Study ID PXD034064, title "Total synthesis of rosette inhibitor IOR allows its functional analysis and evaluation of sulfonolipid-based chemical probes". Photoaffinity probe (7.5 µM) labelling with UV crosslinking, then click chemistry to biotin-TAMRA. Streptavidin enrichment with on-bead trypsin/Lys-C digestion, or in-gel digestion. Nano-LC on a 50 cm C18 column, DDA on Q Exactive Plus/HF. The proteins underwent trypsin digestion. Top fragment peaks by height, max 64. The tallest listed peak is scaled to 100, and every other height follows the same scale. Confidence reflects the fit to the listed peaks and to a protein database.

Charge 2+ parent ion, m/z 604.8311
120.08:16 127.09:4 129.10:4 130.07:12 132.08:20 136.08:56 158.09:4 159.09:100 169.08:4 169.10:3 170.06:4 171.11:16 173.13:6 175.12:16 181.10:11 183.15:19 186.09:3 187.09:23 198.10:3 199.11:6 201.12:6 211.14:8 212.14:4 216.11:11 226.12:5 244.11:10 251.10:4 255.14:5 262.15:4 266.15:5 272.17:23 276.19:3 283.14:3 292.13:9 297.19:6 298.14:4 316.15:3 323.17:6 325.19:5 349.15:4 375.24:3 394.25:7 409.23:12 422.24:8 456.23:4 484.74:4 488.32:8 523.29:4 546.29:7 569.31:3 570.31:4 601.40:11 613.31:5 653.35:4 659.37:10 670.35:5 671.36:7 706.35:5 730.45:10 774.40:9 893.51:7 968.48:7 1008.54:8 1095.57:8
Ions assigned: 175.12: y1+ +R | 262.15: y2+ +S | 375.24: y3+ +I | 488.32: y4+ +L | 601.40: y5+ +I | 730.45: y6+ +E | 893.51: y7+ +Y | 1008.54: y8+ +D | 1095.57: y9+ +S | 201.12: b2+ +LS | 316.15: b3+ +D | 158.09: y1-NH3+ | 298.14: b3-H2O+ | 173.13: a2+ | 136.08: Y immonium
Call: LSDYEILISR
Match confidence: 0.99
Next best: none found
Chemical formula: C54H89N13O18; Precursor error: +2.3 ppm; Intensity explained: 25%; Backbone bonds with an ion: 9 of 9; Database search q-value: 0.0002; Observed mass: 1207.648 Da; Stretches of unproven order: none